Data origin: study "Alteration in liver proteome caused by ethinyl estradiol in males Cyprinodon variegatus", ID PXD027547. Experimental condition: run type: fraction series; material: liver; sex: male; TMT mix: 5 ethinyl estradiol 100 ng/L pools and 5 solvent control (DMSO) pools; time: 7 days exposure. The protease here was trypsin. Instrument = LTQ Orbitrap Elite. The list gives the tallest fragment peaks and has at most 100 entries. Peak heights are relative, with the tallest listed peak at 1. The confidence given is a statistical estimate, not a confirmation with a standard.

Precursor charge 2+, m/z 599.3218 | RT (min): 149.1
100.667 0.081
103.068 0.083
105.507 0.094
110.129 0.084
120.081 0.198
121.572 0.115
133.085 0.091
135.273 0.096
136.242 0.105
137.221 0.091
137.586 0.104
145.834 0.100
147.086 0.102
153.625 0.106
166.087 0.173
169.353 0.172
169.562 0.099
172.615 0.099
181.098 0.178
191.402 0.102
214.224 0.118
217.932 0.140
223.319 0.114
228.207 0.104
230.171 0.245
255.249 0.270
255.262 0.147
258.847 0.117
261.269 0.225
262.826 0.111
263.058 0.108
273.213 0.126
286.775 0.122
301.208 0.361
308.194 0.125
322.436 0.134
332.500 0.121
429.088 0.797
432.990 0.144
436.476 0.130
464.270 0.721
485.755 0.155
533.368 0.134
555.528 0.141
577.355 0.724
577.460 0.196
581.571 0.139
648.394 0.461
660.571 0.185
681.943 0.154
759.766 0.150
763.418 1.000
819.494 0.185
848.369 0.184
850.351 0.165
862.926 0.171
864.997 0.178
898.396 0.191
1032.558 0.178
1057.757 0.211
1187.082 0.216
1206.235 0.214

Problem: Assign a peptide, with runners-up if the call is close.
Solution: (tmt)-AYLADPTAF
Posterior probability: 98%
Other possibilities: n/a

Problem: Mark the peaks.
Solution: {"166.087": "y1", "301.208": "b1", "464.270": "b2", "577.355": "b3", "648.394": "b4", "763.418": "b5", "1032.558": "b8", "273.213": "a1", "120.081": "imm. F", "230.171": "intact tag"}

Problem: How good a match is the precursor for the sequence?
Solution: The theoretical m/z is 599.3213, which gives an error of +0.8 ppm.

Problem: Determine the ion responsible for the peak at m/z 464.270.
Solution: m/z 464.270 is b2: the first 2 residues (AY), charge 1+.

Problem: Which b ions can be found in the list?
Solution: b1, b2, b3, b4, b5 and b8.

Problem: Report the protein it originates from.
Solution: 60S acidic ribosomal protein P0 (A0A3Q2G9M8), residues 267 to 275; the same sequence is also encoded elsewhere (other genes: 1).